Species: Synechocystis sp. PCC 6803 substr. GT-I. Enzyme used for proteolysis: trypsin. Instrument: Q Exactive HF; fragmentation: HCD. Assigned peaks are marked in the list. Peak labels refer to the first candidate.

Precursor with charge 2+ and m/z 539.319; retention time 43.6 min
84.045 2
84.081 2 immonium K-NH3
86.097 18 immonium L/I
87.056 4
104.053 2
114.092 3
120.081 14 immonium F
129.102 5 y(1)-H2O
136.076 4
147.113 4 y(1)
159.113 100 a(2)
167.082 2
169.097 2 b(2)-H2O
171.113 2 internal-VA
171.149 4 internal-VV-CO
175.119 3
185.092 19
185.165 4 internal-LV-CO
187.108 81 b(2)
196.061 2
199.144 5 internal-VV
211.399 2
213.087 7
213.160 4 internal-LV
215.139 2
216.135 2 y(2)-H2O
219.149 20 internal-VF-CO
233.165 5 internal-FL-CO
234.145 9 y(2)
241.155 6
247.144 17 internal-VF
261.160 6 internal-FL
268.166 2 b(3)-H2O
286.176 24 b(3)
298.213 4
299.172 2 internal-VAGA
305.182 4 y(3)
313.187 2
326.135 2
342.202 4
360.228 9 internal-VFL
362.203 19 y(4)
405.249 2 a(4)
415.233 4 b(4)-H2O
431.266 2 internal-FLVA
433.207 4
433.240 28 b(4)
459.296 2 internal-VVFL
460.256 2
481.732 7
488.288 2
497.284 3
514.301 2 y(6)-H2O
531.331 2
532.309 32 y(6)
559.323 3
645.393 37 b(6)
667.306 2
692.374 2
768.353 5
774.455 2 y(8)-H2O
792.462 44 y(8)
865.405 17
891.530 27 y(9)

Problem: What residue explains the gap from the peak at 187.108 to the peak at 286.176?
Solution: The gap equals 99.068 and corresponds to valine (V), which has a residue mass of 99.068.

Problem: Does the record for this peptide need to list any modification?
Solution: No, nothing to report.

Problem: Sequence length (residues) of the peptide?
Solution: Residue count: 11.

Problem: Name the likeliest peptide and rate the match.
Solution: SVVFLVAGASK
ID confidence: firm
Runners-up: nothing close

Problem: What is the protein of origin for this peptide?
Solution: 6-phosphogluconolactonase (pgl, P74618), residues 188 to 198.

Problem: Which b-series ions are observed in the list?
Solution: b2, b3, b4 and b6.